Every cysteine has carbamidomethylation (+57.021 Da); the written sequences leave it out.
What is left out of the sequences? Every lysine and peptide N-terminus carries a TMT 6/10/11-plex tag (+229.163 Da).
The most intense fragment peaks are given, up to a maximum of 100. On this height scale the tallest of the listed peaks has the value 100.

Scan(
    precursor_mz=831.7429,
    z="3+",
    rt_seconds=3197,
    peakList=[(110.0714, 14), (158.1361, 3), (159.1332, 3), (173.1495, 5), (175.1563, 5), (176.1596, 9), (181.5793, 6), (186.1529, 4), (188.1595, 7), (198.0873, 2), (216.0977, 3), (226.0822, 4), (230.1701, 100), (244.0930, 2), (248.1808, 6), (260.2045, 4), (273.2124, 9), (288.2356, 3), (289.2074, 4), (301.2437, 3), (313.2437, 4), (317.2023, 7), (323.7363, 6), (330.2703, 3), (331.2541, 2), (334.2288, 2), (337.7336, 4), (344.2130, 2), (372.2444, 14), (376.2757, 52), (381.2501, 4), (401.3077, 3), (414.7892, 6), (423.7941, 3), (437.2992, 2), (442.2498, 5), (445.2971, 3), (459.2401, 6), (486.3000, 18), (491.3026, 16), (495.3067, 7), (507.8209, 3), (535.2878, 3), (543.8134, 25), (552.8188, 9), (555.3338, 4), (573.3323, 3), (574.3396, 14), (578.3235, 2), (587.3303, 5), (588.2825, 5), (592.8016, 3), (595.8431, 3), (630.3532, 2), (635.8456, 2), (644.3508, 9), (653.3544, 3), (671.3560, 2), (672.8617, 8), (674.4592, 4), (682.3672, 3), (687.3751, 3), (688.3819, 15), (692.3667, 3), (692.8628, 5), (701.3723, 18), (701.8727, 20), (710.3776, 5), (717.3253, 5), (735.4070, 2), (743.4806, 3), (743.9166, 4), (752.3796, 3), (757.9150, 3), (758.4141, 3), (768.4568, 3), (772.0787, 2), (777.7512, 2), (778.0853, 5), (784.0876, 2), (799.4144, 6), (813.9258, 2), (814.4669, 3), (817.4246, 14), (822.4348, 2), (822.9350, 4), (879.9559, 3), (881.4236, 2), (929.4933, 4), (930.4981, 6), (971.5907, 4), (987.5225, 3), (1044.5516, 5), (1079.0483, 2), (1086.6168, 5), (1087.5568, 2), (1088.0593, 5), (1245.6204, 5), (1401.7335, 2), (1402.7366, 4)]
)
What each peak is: 230.1701: intact tag; 289.2074: a1; 317.2023: b1; 337.7336: b2++; 372.2444: b3-H3PO4++; 376.2757: y1; 486.3000: b5-H3PO4++; 491.3026: y2; 535.2878: b5++; 543.8134: b6-H3PO4++; 574.3396: y3-CH4SO; 587.3303: b7-H3PO4++; 592.8016: b6++; 644.3508: b8-H3PO4++; 672.8617: b9-H3PO4++; 674.4592: b2; 688.3819: y4-CH4SO; 701.3723: b10-H3PO4++; 701.8727: b10-H3PO4++ 13C; 743.4806: b3-H3PO4; 752.3796: y4; 757.9150: b11-H3PO4++; 758.4141: b11-H3PO4++ 13C; 817.4246: y5-CH4SO; 822.4348: b12-H3PO4++; 822.9350: b12-H3PO4++ 13C; 881.4236: y5; 971.5907: b5-H3PO4; 1044.5516: y8-CH4SO; 1086.6168: b6-H3PO4; 1245.6204: y10-CH4SO; 1401.7335: b10-H3PO4; 1402.7366: b10-H3PO4 13C
Peptide matches:
- SKS(ph)LDDSNGGIENM(ox)DK: 99%
Mods: phosphorylation on S3 and oxidation on M14; Molecular formula: C91[13C]12H173N23[15N]3O40PS; Calculated monoisotopic mass: 2492.2074 Da; Precursor error: -0.2 ppm; Cleavages seen: 8 of 15; Residues whose order the peaks leave open: S3-D5, S7-I11, N13-M14

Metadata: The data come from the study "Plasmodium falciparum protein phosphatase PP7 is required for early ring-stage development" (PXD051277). This one is from Plasmodium falciparum 3D7. Sample conditions: strain: 3D7 DiCre PP7-HA:loxP; material: schizonts (saponin-lysed parasite pellet); medium: RPMI 1640 with Albumax II in human erythrocytes; extract: SMOAC phosphopeptide enrichment, basic reversed-phase fractionation; tmt channels: vehicle (DMSO) vs rapamycin-induced PP7 disruption, 5 each; fraction: fraction 4. Peptides were produced with trypsin as the protease. Data were collected with HCD fragmentation on Orbitrap Eclipse.